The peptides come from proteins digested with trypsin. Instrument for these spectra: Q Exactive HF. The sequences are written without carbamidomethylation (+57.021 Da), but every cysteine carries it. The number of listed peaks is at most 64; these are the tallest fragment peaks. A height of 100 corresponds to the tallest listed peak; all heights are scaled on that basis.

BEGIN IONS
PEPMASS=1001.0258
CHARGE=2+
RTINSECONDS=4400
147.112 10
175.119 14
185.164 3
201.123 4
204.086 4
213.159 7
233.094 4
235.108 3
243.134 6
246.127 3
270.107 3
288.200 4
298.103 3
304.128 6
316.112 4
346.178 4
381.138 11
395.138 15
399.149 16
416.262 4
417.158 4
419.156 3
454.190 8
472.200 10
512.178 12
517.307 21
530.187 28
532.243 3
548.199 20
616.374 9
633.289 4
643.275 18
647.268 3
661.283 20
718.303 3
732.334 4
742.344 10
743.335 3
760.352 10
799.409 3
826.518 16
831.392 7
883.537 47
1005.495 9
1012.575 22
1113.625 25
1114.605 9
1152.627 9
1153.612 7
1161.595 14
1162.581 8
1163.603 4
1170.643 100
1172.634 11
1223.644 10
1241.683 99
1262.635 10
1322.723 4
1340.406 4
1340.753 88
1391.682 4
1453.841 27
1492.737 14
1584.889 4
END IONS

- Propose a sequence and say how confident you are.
  - EGETMIVAGTEGPIVTQIR (90%)

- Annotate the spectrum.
  175.119,y1 +R
288.200,y2 +I
416.262,y3 +Q
517.307,y4 +T
616.374,y5 +V
826.518,y7 +PI
883.537,y8 +G
1012.575,y9 +E
1113.625,y10 +T
1170.643,y11 +G
1241.683,y12 +A
1340.753,y13 +V
1453.841,y14 +I
1584.889,y15 +M
316.112,b3 +EGE
417.158,b4 +T
548.199,b5 +M
661.283,b6 +I
760.352,b7 +V
831.392,b8 +A
1152.627,y11-H2O
1153.612,y11-NH3
1322.723,y13-H2O
298.103,b3-H2O
399.149,b4-H2O
530.187,b5-H2O
643.275,b6-H2O
742.344,b7-H2O
633.289,a6
185.164,int. IV-CO
201.123,int. VT
213.159,int. IV
233.094,int. TM
346.178,int. TMI
419.156,int. GETM

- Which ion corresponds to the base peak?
  The ion y11 gives the peak at m/z 1170.643; it corresponds to the last 11 residues (GTEGPIVTQIR), charge 1+.

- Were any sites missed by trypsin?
  No site was missed.

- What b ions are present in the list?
  b3, b4, b5, b6, b7 and b8.